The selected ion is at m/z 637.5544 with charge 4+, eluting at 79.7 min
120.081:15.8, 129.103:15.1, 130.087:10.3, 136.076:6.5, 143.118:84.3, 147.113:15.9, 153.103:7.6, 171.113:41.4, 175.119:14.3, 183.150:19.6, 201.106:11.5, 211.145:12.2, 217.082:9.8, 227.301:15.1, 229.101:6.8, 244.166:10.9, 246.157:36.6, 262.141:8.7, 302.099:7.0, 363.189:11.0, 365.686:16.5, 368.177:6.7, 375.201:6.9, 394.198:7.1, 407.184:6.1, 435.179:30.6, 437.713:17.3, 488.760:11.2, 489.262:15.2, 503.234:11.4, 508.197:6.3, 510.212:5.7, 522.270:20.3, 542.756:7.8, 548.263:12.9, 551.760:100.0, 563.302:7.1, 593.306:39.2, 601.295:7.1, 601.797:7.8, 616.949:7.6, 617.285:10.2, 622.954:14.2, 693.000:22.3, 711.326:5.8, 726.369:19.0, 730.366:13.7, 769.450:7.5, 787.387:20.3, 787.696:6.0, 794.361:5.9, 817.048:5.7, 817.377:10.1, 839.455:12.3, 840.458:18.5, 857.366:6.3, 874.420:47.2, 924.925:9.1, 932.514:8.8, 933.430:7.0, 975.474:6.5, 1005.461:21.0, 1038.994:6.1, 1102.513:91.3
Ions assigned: 175.119 = y1 +R | 246.157 = y2 +A | 375.201 = y3 +E | 522.270 = y4 +F | 593.306 = y5 +A | 730.366 = y6 +H | 365.686 = y6^2+ | 787.387 = y7 +G | 394.198 = y7^2+ | 874.420 = y8 +S | 437.713 = y8^2+ | 1005.461 = y9 +M | 503.234 = y9^2+ | 1102.513 = y10 +P | 551.760 = y10^2+ | 368.177 = y10^3+ | 601.295 = y11^2+ +V | 622.954 = y17^3+ | 1038.994 = y19^2+ +PL | 693.000 = y19^3+ | 171.113 = b2 +VA | 542.756 = y10-H2O^2+ | 924.925 = y17-H2O^2+ | 153.103 = b2-H2O | 143.118 = a2 | 183.150 = internal-PL-CO | 201.106 = internal-PM-CO | 211.145 = internal-PL | 229.101 = internal-PM | 510.212 = internal-PMSGH | 120.081 = immonium F | 601.797 = y11^2+ iso1
Likeliest peptide: VANGEPLPLSQSEVPMSGHAFEAR with an aluminium ion in place of three protons (+23.958 Da); the site is not settled (0.90)

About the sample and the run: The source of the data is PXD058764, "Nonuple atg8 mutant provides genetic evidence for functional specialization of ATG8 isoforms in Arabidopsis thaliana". Sample organism: Arabidopsis thaliana. Sample conditions: strain: Col-0; material: seedlings, 7-day-old; extract: streptavidin pull-down of biotinylated proteins, on-bead trypsin digest. Digestion protease: trypsin. Instrument and fragmentation method: Orbitrap Exploris 480, HCD.